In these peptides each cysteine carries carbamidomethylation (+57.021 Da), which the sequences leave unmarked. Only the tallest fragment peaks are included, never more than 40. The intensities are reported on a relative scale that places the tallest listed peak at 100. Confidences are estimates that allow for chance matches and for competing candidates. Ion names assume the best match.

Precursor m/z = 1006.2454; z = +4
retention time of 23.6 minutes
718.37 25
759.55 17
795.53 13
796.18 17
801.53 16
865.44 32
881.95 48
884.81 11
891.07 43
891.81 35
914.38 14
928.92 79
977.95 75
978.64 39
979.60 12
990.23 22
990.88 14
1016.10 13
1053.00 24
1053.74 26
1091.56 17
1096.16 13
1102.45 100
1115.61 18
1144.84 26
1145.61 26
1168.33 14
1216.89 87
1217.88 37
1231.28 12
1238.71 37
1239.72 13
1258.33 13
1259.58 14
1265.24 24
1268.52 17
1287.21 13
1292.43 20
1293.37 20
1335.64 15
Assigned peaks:
y8 718.37
y9 +M(ox) 865.44
y10 +I 978.64
y11 +I 1091.56
y12 +F 1238.71
y15 2+ +THI 795.53
y20 2+ 1102.45
b19 2+ 1115.61
b21 2+ +SD 1216.89
b23 2+ +TH 1335.64
b23 3+ 891.07
b25 3+ +IF 977.95
b30 3+ 1144.84
b22-H2O 2+ 1258.33
y10 13C 979.60
y12 13C 1239.72
Proposed sequence: TQVCGILREELFQGDAFHQSDTHIFIIM(ox)GASGDLAK with an M+1 precursor [highly likely, 90%]
Chemical formula: C176H274N48O56S2
Calculated mass: 4019.9510 Da
From protein: Glucose-6-phosphate 1-dehydrogenase (G6PD, P11413)
Taxon: Homo sapiens
Neutral mass: 4020.952 Da (M+1 peak)
Order not shown by the fragments: T1-A16, F17-Q19, S20-D21, T22-H23, G29-A30, S31-K36

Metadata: The specimen is from Homo sapiens. The sample: strain: HEK293T; material: Flag-immunopurified G6PD from cells; genotype: wild-type G6PD; extract: in-gel trypsin digest of G6PD band. For digestion, trypsin was used. Instrument: LTQ Orbitrap (fragmentation by CID). Fragment masses are of low resolution, good to about 0.5 m/z.